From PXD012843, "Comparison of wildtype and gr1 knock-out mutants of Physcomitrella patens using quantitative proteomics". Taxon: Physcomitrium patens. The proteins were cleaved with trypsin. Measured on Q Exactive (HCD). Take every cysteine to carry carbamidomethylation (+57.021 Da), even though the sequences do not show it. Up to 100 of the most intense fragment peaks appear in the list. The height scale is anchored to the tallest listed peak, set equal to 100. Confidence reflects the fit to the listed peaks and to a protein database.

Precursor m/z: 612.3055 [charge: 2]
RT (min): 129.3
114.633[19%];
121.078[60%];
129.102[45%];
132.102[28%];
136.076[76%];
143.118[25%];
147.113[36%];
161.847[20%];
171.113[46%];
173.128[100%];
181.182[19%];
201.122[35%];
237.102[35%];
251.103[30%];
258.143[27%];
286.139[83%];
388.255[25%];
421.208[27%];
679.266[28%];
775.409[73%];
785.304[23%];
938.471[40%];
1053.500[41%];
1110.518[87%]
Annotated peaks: 147.11 y1 +K | 388.26 y3 +LQ | 775.41 y6 +SNW | 938.47 y7 +Y | 1053.50 y8 +D | 1110.52 y9 +G | 171.11 b2 +LG | 286.14 b3 +D | 129.10 y1-H2O | 143.12 a2 | 258.14 a3 | 251.10 YS internal | 136.08 imm Y
Top candidate: LGDYSNWLQK
Estimated probability: 99%
Mods: none; Molecular formula: C56H82N14O17; Precursor mass error: -1.5 ppm; Matched intensity: 62%; Bond coverage: 6 of 9; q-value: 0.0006; Precursor neutral mass: 1222.596 Da